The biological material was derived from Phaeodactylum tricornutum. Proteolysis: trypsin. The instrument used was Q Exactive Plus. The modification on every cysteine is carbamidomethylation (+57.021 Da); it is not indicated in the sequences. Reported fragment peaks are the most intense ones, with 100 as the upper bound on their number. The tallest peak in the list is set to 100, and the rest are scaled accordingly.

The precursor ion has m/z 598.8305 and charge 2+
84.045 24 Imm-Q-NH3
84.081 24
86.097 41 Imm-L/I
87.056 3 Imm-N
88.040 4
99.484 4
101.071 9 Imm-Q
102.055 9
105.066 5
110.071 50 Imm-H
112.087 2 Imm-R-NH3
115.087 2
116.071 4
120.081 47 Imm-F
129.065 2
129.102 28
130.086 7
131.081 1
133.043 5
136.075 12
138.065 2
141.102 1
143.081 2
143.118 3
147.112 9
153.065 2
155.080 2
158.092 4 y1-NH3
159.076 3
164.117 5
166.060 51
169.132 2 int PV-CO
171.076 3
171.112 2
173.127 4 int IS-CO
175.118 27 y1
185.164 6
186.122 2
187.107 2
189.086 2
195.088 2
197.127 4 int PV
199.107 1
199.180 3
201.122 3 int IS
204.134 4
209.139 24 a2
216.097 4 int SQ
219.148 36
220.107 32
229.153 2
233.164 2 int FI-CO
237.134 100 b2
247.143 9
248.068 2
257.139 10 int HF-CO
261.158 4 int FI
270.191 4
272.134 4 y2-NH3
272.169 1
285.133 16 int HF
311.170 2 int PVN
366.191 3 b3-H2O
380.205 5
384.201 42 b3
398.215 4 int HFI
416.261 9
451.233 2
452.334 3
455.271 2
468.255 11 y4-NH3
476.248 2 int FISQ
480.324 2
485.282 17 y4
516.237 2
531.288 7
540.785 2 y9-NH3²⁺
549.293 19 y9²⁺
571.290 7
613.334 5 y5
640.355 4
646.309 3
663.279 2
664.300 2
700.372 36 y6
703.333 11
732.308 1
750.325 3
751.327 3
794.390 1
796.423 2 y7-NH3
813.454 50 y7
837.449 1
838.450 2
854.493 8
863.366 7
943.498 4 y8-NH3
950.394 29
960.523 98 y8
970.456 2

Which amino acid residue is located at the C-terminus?
R, arginine.

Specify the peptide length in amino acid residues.
Peptide length = 10 residues.

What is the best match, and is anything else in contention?
- VHFISQPVNR [0.99]
Probable second peptide in the scan: FVSCGDDAAVR (2+, m/z 598.77): b2 247.143, y4 416.261, y5 531.288, y6 646.309, y7 703.333, y8 863.366, y9 950.394